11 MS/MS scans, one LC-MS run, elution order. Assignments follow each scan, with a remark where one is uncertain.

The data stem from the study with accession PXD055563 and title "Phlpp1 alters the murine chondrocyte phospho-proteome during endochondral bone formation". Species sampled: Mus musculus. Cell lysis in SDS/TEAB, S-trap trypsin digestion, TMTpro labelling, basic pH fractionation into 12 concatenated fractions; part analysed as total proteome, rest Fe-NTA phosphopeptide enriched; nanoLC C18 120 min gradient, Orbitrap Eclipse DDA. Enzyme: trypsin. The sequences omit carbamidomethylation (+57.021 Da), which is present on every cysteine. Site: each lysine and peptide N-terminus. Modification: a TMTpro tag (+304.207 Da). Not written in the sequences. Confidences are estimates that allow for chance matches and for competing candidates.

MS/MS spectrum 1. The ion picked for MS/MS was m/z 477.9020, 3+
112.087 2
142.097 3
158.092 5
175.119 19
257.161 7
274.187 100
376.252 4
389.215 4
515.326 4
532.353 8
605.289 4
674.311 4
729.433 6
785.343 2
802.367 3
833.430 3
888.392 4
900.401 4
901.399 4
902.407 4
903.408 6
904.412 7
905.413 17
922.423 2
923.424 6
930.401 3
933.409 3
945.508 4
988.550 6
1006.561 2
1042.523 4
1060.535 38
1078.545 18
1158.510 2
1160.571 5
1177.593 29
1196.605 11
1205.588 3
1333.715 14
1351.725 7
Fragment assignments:
y1 175.119
y2 274.187
y3 389.215
y5 605.289
b1 376.252
b2 532.353
b7 1158.510
y1-NH3 158.092
y2-NH3 257.161
y6-H3PO4 674.311
y7-H3PO4 802.367
b2-NH3 515.326
b4-H3PO4 729.433
b6-H3PO4 945.508
b7-H3PO4 1060.535
immonium R-NH3 112.087
Best candidate: ARQS[+79.9663]SEDVR (98%)
Mods: phosphorylation on S4 | Theoretical neutral mass: 1430.6840 Da | Precursor mass error: +0.1 ppm | Explained intensity: 56% | From protein: Ephrin type-A receptor 2 (Epha2, Q03145) | Order taken from the database: Q3-S4, S5-E6

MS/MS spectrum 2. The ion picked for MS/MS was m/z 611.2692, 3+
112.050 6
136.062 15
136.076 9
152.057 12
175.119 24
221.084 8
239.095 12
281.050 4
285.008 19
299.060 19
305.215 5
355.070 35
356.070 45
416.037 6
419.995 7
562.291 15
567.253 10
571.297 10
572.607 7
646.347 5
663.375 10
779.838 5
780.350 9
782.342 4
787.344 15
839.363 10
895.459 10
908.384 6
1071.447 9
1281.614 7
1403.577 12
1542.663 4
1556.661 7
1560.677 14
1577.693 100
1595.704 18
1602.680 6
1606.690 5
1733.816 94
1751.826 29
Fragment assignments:
y1 175.119
y5 567.253
y7 782.342
y8 839.363
b3 663.375
b11 1542.663
y9-H3PO4 908.384
y10-H3PO4 1071.447
b3-NH3 646.347
b5-H3PO4 895.459
b10-H3PO4 1281.614
b12-H3PO4²⁺ 780.350
immonium Y 136.076
whole tag 305.215
Best candidate: SRDYS[+79.9663]GSQGGYDR (99%)
Mods: phosphorylation on S5 | Theoretical neutral mass: 1830.7859 Da | Precursor mass error: -0.0 ppm | Explained intensity: 19% | From protein: RNA-binding protein 3 (Rbm3, O89086) | Order taken from the database: S1-D3, Y4-S5, S7-Q8, G9-Y11

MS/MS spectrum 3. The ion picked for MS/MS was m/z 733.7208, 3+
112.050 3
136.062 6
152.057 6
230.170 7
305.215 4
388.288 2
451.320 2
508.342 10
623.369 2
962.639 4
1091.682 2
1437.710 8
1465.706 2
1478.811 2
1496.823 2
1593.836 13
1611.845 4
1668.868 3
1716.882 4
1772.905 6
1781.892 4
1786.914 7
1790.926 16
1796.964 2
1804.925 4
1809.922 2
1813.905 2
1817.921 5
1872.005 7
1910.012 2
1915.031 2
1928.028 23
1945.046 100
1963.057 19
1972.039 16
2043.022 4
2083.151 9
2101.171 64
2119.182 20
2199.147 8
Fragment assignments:
y1 451.320
y2 508.342
y3 623.369
b3-H3PO4 962.639
b4-H3PO4 1091.682
b7-H3PO4 1478.811
b8-H3PO4 1593.836
parent 2199.147
whole tag 305.215
Best candidate: RKS[+79.9663]EEEEDGK (90%)
Mods: phosphorylation on S3 | Theoretical neutral mass: 2198.1402 Da | Precursor mass error: +0.2 ppm | Explained intensity: 12% | From protein: DNA topoisomerase 1 (Top1, Q04750) | Order taken from the database: R1-E7

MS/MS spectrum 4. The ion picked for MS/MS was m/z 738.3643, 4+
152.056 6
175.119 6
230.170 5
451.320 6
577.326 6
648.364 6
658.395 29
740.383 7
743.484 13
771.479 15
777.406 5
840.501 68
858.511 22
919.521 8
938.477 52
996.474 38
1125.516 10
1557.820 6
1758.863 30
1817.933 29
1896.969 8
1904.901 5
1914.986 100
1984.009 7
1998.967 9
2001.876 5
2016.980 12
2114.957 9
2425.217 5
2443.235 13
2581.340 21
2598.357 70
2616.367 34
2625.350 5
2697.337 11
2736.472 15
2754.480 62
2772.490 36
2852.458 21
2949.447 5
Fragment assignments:
y1 175.119
y9 996.474
y10 1125.516
y11 1557.820
y13 1817.933
y14 1914.986
y14-H2O 1896.969
y15-H3PO4 1984.009
b3-H3PO4 658.395
b4-H3PO4 771.479
b5-H3PO4 938.477
internal-PPYKE 919.521
Best candidate: RQS[+79.9663]IS[+79.9663]PPYKEPSAYQSSTR (90%)
Mods: phosphorylation on S3 and phosphorylation on S5 | Theoretical neutral mass: 2949.4284 Da | Precursor mass error: -0.1 ppm | Explained intensity: 37% | From protein: Cyclin-dependent kinase 12 (Cdk12, Q14AX6) | Order taken from the database: R1-S5, P7-Y8, P11-T18

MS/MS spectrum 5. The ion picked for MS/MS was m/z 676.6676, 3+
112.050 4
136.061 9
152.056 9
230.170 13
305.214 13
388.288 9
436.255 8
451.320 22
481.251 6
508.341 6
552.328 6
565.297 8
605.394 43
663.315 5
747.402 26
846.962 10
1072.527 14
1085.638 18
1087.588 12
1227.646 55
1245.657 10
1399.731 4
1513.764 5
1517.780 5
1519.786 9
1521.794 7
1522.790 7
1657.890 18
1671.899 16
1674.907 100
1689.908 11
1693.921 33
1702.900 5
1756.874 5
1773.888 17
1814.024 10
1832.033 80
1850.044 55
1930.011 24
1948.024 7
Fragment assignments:
y1 451.320
y2 508.341
y3 605.394
b1 436.255
b2 565.297
y8-H3PO4 1085.638
b4-H3PO4 747.402
b7-H3PO4 1087.588
b9-H3PO4²⁺ 663.315
whole tag 305.214
Best candidate: MELS[+79.9663]PSRAS[+79.9663]PGK (95%)
Mods: phosphorylation on S4 and phosphorylation on S9 | Theoretical neutral mass: 2026.9809 Da | Precursor mass error: +0.0 ppm | Explained intensity: 22% | From protein: Palmdelphin (Palmd, Q9JHU2) | Order taken from the database: L3-S9

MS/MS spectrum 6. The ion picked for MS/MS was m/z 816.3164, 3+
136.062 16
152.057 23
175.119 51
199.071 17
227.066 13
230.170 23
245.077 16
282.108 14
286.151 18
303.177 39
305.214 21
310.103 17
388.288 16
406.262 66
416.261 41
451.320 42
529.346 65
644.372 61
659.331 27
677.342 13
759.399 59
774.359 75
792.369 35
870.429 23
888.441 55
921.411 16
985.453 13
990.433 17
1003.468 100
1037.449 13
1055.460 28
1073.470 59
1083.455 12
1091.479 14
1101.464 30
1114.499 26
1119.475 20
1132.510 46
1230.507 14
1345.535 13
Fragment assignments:
y1 175.119
y2 303.177
y3 416.261
y4 529.346
y5 644.372
y6 759.399
y7 888.441
y8 1003.468
y9 1132.510
b1 406.262
y2-NH3 286.151
y7-H2O 870.429
y8-H2O 985.453
y9-H2O 1114.499
b4-H3PO4 677.342
b5-H3PO4 792.369
b6-H3PO4 921.411
internal-DE-H2O 227.066
internal-DE 245.077
whole tag 305.214
Best candidate: TSS[+79.9663]DDES[+79.9663]EEDEDDLLQR (60%); TS[+79.9663]SDDES[+79.9663]EEDEDDLLQR (35%)
The peaks do not settle the modification site.
From protein: U3 small nucleolar RNA-associated protein 18 homolog (Utp18, Q5SSI6)

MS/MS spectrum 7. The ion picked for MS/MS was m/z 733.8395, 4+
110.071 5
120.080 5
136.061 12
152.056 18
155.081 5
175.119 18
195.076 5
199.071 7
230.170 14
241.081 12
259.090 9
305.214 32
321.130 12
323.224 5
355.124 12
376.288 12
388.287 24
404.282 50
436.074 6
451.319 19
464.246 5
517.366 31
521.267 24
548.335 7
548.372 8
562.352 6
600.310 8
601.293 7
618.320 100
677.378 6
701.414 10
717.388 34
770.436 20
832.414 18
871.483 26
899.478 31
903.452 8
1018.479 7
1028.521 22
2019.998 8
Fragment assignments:
y1 175.119
y4 464.246
y5 521.267
y6 618.320
y7 717.388
y8 832.414
y9 903.452
y10 1018.479
b1 404.282
b2 517.366
y6-H2O 600.310
y6-NH3 601.293
b4-H3PO4 701.414
a1 376.288
internal-PG 155.081
internal-EE-H2O 241.081
internal-EE 259.090
internal-KD 548.335
internal-EK 562.352
internal-EKD 677.378
whole tag 305.214
Best candidate: VLS[+79.9663]DS[+79.9663]EEEEKDADVPGTSTR (99%)
Mods: phosphorylation on S3 and phosphorylation on S5 | Theoretical neutral mass: 2931.3285 Da | Precursor mass error: +0.1 ppm | Explained intensity: 61% | From protein: PH-interacting protein (Phip, Q8VDD9) | Order taken from the database: S3-K10, T17-T19

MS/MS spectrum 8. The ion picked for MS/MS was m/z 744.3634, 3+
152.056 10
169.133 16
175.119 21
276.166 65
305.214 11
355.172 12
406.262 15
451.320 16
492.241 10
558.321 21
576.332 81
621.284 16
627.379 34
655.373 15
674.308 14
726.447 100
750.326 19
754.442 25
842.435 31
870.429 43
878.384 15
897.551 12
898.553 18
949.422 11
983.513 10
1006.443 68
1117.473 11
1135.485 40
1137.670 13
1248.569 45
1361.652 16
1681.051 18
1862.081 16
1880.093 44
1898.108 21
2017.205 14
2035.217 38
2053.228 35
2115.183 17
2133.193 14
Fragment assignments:
y1 175.119
y2 276.166
y4 492.241
y5 621.284
y6 750.326
y7 878.384
y8 949.422
y9 1006.443
y10 1135.485
y11 1248.569
y12 1361.652
b1 406.262
b3 674.308
b5 870.429
b6 983.513
y10-H2O 1117.473
b3-H3PO4 576.332
a5 842.435
whole tag 305.214
Best candidate: TST[+79.9663]PVILEGAQEETDTR (55%); TS[+79.9663]TPVILEGAQEETDTR (45%)
The peaks do not settle the modification site.
From protein: Biorientation of chromosomes in cell division protein 1-like 1 (Bod1l, E9Q6J5)

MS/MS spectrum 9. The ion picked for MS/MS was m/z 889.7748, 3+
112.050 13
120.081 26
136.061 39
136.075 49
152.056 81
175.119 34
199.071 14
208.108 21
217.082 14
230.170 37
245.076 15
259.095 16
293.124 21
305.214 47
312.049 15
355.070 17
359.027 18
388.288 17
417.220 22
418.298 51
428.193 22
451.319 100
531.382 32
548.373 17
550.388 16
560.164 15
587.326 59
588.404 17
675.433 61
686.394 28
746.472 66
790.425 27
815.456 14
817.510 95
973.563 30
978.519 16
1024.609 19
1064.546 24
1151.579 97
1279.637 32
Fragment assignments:
y1 175.119
y3 417.220
y5 587.326
y6 686.394
y9 1064.546
y10 1151.579
y11 1279.637
b1 418.298
b2 531.382
b3 588.404
b4 675.433
b5 746.472
b6 817.510
b8-H3PO4 973.563
immonium Y 136.075
whole tag 305.214
Best candidate: LLGSAASS[+79.9663]PGYQSSYQVGINQR (75%); LLGSAAS[+79.9663]SPGYQSSYQVGINQR (20%)
The peaks do not settle the modification site.
From protein: CTTNBP2 N-terminal-like protein (Cttnbp2nl, Q99LJ0)

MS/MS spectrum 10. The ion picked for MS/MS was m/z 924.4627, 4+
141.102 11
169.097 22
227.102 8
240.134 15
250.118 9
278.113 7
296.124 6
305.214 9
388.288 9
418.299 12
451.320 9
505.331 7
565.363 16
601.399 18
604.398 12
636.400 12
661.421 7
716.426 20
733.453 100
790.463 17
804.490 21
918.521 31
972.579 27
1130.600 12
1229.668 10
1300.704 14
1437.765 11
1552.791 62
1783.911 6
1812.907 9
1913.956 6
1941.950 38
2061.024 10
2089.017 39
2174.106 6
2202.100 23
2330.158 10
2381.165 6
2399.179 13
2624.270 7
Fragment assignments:
y2 565.363
y3 636.400
y4 733.453
y5 804.490
y7 972.579
b1 418.299
b2 505.331
b3 604.398
b4 661.421
b5 790.463
b6 918.521
b8 1130.600
b9 1229.668
b10 1300.704
b11 1437.765
b12 1552.791
b14 1812.907
b15 1941.950
b16 2089.017
b17 2202.100
b18 2330.158
y4-NH3 716.426
b19-H3PO4 2399.179
a15 1913.956
a16 2061.024
a17 2174.106
internal-PA-CO 141.102
internal-PA 169.097
internal-PE 227.102
internal-PAA 240.134
internal-PAK 601.399
whole tag 305.214
Best candidate: LSVGEQPDVAHDPYEFLQS[+79.9663]PEPAAPAKN (99%)
Mods: phosphorylation on S19 | Theoretical neutral mass: 3693.8213 Da | Precursor mass error: +0.1 ppm | Explained intensity: 91% | From protein: Bromodomain-containing protein 9 (Brd9, Q3UQU0) | Order taken from the database: P7-D8, P13-Y14, S19-E21, P22-A23, K27-N28

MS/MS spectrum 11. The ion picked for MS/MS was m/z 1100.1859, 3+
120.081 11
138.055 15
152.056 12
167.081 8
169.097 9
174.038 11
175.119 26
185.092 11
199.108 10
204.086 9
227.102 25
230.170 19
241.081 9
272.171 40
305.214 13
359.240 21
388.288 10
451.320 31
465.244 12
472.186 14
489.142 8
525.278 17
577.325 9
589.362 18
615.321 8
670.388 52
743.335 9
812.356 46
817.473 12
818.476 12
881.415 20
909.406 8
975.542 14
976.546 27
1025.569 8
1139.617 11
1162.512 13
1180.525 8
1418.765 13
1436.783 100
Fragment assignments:
y1 175.119
y3 359.240
y6 670.388
y9 1025.569
y10 1139.617
y13 1436.783
b1 465.244
b3 743.335
y13-H2O 1418.765
b4-H3PO4 812.356
b5-H3PO4 909.406
b8-H3PO4 1180.525
internal-PS-H2O 167.081
internal-PS 185.092
internal-PE-CO 199.108
internal-PE 227.102
internal-PEMN 472.186
whole tag 305.214
Best candidate: CYDS[+79.9663]PPSSPEMNIPSLNNQLPVDAIR (85%)
Mods: phosphorylation on S4 | Theoretical neutral mass: 3297.5372 Da | Precursor mass error: -0.4 ppm | Explained intensity: 55% | From protein: Protein PALS2 (Pals2, Q9JLB0) | Order taken from the database: Y2-D3, S4-I13, P14-L16, N18-L20, P21-D23, A24-I25